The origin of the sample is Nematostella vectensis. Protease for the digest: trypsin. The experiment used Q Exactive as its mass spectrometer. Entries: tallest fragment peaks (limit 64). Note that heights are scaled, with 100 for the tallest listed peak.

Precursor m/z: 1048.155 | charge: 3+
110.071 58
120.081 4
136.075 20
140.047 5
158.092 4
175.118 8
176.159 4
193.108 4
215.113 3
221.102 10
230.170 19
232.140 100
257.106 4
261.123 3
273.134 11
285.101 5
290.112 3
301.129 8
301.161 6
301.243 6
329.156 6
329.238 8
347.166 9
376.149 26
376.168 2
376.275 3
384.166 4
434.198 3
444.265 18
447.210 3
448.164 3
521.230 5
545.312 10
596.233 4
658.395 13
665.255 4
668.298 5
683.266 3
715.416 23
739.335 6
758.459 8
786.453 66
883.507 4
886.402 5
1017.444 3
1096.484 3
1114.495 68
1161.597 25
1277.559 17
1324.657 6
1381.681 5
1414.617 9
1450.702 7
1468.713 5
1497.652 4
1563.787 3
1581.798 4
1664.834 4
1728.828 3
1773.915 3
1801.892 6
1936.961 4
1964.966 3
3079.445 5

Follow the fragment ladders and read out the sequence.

The precursor sits at m/z 1048.155 with charge 3+, so the neutral mass is 3141.443 Da.

We read the y series from the C-terminus, starting from water plus a proton (19.018):
y1 175.118: +156.100 = R
y2 232.140: +57.022 = G
y3 347.166: +115.026 = tentatively D
y4 434.198: +87.032 = S
y5 521.230: +87.032 = S
y6 668.298: +147.068 = F
y7 739.335: +71.037 = A
y8 886.402: +147.067 = F
y9 1017.444: +131.042 = M
y10 1114.495: +97.051 = P
y11 1277.559: +163.064 = Y
y12 1414.617: +137.058 = H
Step from the last y ion to MH+: 1727.83 = a gap of unknown composition

Take a proton (1.007) as the start and read the b series from the N-terminus:
b1 329.238: +328.231 = V with the terminal +229.16
b2 444.265: +115.027 = D
b3 545.312: +101.047 = T
b4 658.395: +113.083 = L/I
b5 715.416: +57.021 = G
b6 786.453: +71.037 = A
b7 883.507: +97.054 = P
b9 1161.597: +278.090 = a gap (could be D + Y, or F + M, or M + M(+15.99), in either order)
b10 1324.657: +163.060 = Y
b11 1381.681: +57.024 = G
b12 1468.713: +87.032 = S
b13 1581.798: +113.085 = L/I
b14 1728.828: +147.030 = M(+15.99)

What the steps support is [TMT6plex]-VDTLGAP(278.090 Da)YGSLM[Oxidation]HYPMFAFSS(115.026 Da)GR; they leave the rest open. I and L are not distinguished.

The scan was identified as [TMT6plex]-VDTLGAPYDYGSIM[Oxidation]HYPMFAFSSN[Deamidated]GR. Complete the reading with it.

278.090 Da is YD, whose residues add up to 278.090.
115.026 Da is N[Deamidated], whose residues add up to 115.027.
Total: 3141.441 Da calculated, 3141.443 Da from the precursor.

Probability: 99%
Marked peaks: 110.071 [imm. H]; 120.081 [imm. F]; 136.075 [imm. Y]; 158.092 [y1-NH3]; 175.118 [y1]; 215.113 [y2-NH3]; 230.170 [cleaved tag]; 232.140 [y2]; 257.106 [internal-M[Oxidation]H-CO]; 261.123 [internal-PY]; 273.134 [internal-HY-CO]; 285.101 [internal-M[Oxidation]H]; 301.129 [internal-HY]; 301.243 [a1]; 329.156 [y3-H2O]; 329.238 [b1]; 347.166 [y3]; 376.149 [internal-PYD]; 376.168 [internal-PMF]; 434.198 [y4]; 444.265 [b2]; 448.164 [internal-M[Oxidation]HY]; 521.230 [y5]; 545.312 [b3]; 596.233 [internal-PYDYG]; 658.395 [b4]; 668.298 [y6]; 683.266 [internal-PYDYGS]; 715.416 [b5]; 739.335 [y7]; 758.459 [a6]; 786.453 [b6]; 883.507 [b7]; 886.402 [y8]; 1017.444 [y9]; 1096.484 [y10-H2O]; 1114.495 [y10]; 1161.597 [b9]; 1277.559 [y11]; 1324.657 [b10]; 1381.681 [b11]; 1414.617 [y12]; 1450.702 [b12-H2O]; 1468.713 [b12]; 1497.652 [y13-CH4SO]; 1563.787 [b13-H2O]; 1581.798 [b13]; 1664.834 [b14-CH4SO]; 1728.828 [b14]; 1801.892 [b15-CH4SO]; 1964.966 [b16-CH4SO]